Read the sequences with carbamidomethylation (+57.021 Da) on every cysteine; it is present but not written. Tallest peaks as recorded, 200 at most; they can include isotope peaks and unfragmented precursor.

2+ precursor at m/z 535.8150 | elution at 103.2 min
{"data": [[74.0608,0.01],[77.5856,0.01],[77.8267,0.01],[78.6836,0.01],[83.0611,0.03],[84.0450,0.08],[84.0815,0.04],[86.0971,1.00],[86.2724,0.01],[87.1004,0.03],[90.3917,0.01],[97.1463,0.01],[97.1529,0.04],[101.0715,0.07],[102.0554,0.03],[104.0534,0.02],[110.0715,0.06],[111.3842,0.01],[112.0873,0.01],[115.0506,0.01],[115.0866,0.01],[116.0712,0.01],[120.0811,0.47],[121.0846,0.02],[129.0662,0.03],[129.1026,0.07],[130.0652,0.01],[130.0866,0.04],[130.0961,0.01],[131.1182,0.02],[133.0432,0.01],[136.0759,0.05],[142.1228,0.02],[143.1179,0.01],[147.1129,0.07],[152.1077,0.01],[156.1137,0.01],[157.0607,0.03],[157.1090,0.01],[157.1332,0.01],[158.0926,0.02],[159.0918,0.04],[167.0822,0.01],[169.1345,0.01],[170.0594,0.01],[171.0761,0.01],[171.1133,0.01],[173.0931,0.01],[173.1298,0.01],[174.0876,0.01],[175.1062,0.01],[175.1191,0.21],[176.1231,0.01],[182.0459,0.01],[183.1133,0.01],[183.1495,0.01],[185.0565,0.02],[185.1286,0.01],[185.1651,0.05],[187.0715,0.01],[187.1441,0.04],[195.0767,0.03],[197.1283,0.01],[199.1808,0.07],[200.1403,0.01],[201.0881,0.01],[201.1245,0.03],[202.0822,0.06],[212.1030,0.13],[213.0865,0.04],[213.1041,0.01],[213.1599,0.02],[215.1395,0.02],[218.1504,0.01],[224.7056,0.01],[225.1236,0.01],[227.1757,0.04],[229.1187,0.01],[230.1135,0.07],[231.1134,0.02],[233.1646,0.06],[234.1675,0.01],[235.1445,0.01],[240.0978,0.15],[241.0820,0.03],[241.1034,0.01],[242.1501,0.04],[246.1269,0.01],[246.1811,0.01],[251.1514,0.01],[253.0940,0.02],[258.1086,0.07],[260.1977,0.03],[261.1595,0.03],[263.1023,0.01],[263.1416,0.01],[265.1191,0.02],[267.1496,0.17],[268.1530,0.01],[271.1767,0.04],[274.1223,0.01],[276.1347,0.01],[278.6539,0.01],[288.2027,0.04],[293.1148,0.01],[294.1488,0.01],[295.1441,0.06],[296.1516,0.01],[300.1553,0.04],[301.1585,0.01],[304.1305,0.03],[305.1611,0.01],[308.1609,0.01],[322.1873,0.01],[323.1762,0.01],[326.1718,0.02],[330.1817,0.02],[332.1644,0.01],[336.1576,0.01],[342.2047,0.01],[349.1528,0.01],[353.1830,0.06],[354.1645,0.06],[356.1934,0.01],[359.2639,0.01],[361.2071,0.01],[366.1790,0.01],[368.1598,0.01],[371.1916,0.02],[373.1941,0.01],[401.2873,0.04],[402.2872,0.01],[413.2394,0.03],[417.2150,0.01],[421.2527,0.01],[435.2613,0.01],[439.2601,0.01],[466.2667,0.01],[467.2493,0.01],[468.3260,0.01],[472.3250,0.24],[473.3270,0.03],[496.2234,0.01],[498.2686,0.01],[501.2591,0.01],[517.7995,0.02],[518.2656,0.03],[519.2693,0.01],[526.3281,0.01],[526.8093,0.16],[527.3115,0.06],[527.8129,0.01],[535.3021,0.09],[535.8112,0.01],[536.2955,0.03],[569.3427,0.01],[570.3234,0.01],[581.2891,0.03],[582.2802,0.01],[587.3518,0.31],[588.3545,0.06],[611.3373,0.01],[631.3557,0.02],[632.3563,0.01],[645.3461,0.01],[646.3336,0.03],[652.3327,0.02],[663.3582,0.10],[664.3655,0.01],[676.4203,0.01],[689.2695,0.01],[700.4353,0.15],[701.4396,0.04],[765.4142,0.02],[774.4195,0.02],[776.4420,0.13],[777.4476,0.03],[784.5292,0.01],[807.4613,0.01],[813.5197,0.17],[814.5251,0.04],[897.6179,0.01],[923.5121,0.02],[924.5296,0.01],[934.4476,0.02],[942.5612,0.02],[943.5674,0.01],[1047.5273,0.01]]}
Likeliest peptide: QELLDALIR
P(correct): 99%
Mods: none
Precursor mass error: +2.1 ppm
Explained intensity: 55%
Bond coverage: 8 of 8
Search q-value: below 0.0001
Protein match: X-ray repair cross-complementing protein 6 (Xrcc6, P23475)
Taxon: Mus musculus
Observed mass: 1069.615 Da
Stretches of unproven order: none
Fragment matches: 84.0450 [immonium E-H2O], 86.0971 [immonium L/I], 87.1004 [immonium L/I iso1], 101.0715 [a1], 102.0554 [immonium E], 112.0873 [immonium R-NH3], 157.1090 [y1-H2O], 157.1332 [AL-CO internal], 158.0926 [y1-NH3], 175.1191 [y1], 176.1231 [y1 iso1], 185.1286 [AL internal], 187.0715 [DA internal], 199.1808 [LL-CO internal], 201.1245 [LD-CO internal], 227.1757 [LL internal], 229.1187 [LD internal], 230.1135 [a2], 240.0978 [b2-H2O], 241.0820 [b2-NH3], 241.1034 [b2-H2O iso1], 258.1086 [b2], 271.1767 [y2-NH3], 288.2027 [y2], 300.1553 [LDA internal], 301.1585 [LDA internal iso1], 342.2047 [y6-NH3 2+], 353.1830 [b3-H2O], 354.1645 [b3-NH3], 371.1916 [b3], 401.2873 [y3], 402.2872 [y3 iso1], 413.2394 [LLDA internal], 466.2667 [b4-H2O], 467.2493 [b4-NH3], 472.3250 [y4], 473.3270 [y4 iso1], 526.8093 [prec-H2O 2+], 527.3115 [prec-H2O 2+ iso1], 527.8129 [prec-H2O 2+ iso2], 535.8112 [prec 2+], 569.3427 [y5-H2O], 570.3234 [y5-NH3], 581.2891 [b5-H2O], 582.2802 [b5-NH3], 587.3518 [y5], 588.3545 [y5 iso1], 652.3327 [b6-H2O], 700.4353 [y6], 701.4396 [y6 iso1], 765.4142 [b7-H2O], 813.5197 [y7], 814.5251 [y7 iso1], 942.5612 [y8], 943.5674 [y8 iso1]

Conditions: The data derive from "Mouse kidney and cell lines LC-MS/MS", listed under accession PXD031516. Material from Mus musculus was analysed. Sample details: genotype: wild type. Protease for the digest: trypsin. Fragmentation | HCD.